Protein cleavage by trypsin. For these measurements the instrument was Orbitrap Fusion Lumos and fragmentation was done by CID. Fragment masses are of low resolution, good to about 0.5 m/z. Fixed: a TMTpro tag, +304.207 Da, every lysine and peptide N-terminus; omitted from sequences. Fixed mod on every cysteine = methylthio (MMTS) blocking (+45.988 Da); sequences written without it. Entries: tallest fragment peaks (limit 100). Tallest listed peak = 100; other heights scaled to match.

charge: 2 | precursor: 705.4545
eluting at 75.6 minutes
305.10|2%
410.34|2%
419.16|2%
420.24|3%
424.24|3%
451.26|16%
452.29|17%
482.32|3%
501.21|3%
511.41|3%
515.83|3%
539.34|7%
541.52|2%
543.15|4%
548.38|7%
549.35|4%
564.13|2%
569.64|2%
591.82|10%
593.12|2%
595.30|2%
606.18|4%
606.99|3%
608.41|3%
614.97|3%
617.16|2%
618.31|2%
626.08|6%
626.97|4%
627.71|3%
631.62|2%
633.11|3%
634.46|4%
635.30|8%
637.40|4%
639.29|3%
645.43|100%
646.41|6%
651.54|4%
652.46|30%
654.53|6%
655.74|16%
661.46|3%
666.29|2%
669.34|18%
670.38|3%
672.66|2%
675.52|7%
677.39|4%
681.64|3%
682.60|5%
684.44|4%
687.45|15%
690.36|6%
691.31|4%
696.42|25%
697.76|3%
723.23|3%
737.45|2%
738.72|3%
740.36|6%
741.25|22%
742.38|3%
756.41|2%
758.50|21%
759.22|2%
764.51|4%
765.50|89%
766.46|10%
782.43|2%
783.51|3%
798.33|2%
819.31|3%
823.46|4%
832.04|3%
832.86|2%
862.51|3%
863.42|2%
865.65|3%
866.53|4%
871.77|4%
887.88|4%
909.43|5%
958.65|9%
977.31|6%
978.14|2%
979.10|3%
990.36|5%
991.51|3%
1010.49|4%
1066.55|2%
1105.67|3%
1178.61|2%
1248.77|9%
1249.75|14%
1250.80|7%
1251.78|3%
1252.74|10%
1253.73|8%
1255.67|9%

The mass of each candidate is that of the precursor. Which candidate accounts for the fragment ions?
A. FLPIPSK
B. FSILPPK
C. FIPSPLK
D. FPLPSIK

Best fit: B
Per candidate, the matched b and y ions number 4 for A, 11 for B, 5 for C and 7 for D.

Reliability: 99%
Peak identities: 424.24 is a1 | 451.26 is y1 | 452.29 is b1 | 511.41 is a2 | 539.34 is b2 | 548.38 is y2 | 634.46 is b3-H2O | 645.43 is y3 | 646.41 is y3 iso1 | 652.46 is b3 | 696.42 is precursor-H2O(2+) | 758.50 is y4 | 765.50 is b4 | 766.46 is b4 iso1 | 862.51 is b5 | 863.42 is b5 iso1 | 958.65 is y6